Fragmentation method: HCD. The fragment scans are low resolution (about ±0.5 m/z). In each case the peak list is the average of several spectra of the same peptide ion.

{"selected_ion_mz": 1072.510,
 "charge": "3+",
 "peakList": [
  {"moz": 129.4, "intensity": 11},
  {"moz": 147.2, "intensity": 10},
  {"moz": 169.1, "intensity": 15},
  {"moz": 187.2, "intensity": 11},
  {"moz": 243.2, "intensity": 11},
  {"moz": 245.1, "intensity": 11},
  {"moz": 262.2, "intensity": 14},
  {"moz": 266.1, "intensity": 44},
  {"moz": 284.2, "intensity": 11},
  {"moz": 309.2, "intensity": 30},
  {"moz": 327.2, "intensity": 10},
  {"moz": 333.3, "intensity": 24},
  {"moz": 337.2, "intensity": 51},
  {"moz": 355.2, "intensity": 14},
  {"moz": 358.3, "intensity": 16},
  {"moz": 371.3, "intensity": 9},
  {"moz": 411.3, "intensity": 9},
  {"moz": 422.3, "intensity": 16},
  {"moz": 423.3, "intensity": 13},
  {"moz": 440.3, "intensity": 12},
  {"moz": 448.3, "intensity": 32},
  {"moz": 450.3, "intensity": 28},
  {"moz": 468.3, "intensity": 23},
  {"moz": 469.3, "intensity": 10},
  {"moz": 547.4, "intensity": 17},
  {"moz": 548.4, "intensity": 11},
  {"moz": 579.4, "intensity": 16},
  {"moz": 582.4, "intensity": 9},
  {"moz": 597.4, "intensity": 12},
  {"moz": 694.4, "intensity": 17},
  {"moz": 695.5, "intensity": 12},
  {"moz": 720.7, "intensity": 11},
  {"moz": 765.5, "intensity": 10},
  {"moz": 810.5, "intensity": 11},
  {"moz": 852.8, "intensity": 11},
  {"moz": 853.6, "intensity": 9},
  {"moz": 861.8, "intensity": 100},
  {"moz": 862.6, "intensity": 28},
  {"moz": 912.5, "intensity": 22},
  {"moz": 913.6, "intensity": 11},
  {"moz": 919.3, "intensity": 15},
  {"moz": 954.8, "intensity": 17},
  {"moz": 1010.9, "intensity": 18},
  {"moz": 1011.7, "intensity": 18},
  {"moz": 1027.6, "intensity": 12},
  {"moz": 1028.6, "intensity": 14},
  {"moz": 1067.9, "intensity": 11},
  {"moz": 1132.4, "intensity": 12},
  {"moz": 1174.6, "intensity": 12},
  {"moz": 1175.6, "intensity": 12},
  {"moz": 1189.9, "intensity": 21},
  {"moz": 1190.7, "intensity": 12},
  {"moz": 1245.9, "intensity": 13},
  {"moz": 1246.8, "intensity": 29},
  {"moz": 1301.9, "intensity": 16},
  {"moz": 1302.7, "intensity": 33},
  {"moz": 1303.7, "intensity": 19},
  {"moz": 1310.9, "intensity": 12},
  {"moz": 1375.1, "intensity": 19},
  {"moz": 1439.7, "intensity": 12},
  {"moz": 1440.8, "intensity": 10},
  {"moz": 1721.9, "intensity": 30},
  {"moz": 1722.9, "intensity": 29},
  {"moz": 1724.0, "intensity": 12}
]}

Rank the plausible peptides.
EGPALEQLDELLADPANHGAFDFAFVDADK - firm, 99%

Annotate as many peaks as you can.
y1 at 147.2, b2-H2O at 169.1, b2 at 187.2, y2-NH3 at 245.1, y2 at 262.2, b3-H2O at 266.1, b3 at 284.2, a4 at 327.2, y3 at 333.3, b4-H2O at 337.2, b4 at 355.2, a5 at 440.3, y4 at 448.3, b5-H2O at 450.3, b5 at 468.3, b5 M+1 at 469.3, y5 at 547.4, b6-H2O at 579.4, b6 at 597.4, y6 at 694.4, y13(2+) at 720.7, y7 at 765.5, y16(2+) at 861.8, y8 at 912.5, y8 M+1 at 913.6, y17(2+) at 919.3, y18(2+) or y26(3+) at 954.8, y28(3+) or y19(2+) at 1010.9, y9 at 1027.6, y20(2+) at 1067.9, y21(2+) at 1132.4, y10 at 1174.6, y22(2+) at 1189.9, y12 at 1302.7, y12 M+1 at 1303.7, y25(2+) at 1375.1, y13 at 1439.7, y13 M+1 at 1440.8, y16 at 1721.9, y16 M+1 at 1722.9

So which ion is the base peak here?
You are looking at y16(2+) at m/z 861.8, which corresponds to the last 16 residues (PANHGAFDFAFVDADK), charge 2+.

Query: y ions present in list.
y1, y2, y3, y4, y5, y6, y7, y8, y9, y10, y12, y13, y16, y17, y20, y21, y22 and y25.

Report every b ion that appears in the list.
b2, b3, b4, b5 and b6.